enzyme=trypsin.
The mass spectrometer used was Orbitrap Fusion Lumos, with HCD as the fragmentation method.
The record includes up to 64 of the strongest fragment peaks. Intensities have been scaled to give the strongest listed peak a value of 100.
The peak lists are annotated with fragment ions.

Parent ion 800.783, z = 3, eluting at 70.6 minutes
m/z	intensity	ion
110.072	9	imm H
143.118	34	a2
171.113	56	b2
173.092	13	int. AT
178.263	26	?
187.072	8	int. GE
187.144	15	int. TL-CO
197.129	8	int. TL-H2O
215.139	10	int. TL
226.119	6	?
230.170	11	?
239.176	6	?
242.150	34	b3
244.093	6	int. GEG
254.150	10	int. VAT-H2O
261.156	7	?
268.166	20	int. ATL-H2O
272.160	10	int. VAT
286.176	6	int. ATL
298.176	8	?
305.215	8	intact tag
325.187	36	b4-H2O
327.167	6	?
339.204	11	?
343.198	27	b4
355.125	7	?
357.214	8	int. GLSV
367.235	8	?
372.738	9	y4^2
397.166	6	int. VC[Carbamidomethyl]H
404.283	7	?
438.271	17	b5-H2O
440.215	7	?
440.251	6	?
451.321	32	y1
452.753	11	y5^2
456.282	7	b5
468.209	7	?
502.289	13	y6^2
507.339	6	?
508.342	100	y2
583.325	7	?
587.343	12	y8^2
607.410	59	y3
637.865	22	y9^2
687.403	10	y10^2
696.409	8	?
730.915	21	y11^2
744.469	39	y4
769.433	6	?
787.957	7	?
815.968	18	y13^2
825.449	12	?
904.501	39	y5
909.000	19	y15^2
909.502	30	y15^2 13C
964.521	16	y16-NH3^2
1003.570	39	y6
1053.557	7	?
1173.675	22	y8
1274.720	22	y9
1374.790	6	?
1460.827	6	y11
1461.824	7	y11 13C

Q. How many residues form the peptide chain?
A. Length: 21 residues.

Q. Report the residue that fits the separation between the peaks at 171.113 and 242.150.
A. Observed difference: 71.037. Matching residue: alanine (A). Residue mass: 71.037.

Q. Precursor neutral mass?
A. 2399.327 Da, the result of (m/z minus 1.00728) times 3.

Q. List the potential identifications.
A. AVATLQGEGLSVTGIVC[Carbamidomethyl]HVGK[TMTpro] [high]

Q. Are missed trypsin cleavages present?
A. No.

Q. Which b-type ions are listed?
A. b2, b3, b4 and b5.